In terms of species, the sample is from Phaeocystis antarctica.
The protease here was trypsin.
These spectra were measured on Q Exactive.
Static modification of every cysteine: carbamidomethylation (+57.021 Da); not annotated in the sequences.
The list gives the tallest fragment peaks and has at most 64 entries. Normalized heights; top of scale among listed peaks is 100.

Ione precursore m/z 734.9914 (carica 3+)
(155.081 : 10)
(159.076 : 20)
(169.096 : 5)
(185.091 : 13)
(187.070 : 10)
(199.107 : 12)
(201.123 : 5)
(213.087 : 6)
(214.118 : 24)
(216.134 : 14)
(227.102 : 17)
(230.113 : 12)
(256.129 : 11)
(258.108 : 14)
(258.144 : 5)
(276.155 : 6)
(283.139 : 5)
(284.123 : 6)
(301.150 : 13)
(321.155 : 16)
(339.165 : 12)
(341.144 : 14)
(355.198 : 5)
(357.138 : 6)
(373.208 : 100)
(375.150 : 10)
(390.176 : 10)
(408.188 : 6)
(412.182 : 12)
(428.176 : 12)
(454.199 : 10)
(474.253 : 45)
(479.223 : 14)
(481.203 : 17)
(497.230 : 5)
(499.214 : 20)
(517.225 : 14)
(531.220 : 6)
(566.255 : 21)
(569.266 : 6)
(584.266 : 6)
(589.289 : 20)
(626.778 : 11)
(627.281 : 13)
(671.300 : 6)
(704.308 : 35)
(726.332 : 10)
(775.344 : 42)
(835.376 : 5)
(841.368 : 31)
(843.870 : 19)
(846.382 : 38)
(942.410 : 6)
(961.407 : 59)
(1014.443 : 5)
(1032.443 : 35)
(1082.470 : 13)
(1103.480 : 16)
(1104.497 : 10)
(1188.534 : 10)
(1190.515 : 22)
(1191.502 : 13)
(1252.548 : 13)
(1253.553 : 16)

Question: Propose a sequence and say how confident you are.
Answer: AAASSEPGPSSASAADAADDTPEK
Certainty: 0.99

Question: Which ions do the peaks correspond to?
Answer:
155.081 → internal PG
159.076 → internal AS
185.091 → internal PS
187.070 → internal AD
199.107 → internal TP
214.118 → b3
227.102 → internal EP
230.113 → internal AAS
258.108 → internal AAD
258.144 → y2-H2O
276.155 → y2
283.139 → b4-H2O
284.123 → internal EPG
301.150 → b4
339.165 → internal PGPS
355.198 → y3-H2O
373.208 → y3
375.150 → internal ASSE
474.253 → y4
481.203 → y9 2+
497.230 → internal PGPSSA
499.214 → b6-H2O
517.225 → b6
589.289 → y5
671.300 → b8
704.308 → y6
775.344 → y7
843.870 → y18 2+
846.382 → y8
942.410 → b11
961.407 → y9
1014.443 → y10-H2O
1032.443 → y10
1082.470 → b13-H2O
1103.480 → y11
1190.515 → y12

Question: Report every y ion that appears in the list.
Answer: y2, y3, y4, y5, y6, y7, y8, y9, y10, y11, y12 and y18.

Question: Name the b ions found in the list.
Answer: b3, b4, b6, b8 and b11.

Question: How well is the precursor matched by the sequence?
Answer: The calculated m/z equals 734.9926; accordingly, the error equals -1.7 ppm.

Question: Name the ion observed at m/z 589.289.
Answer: What appears at m/z 589.289 is y5, namely the last 5 residues (DTPEK), charge 1+.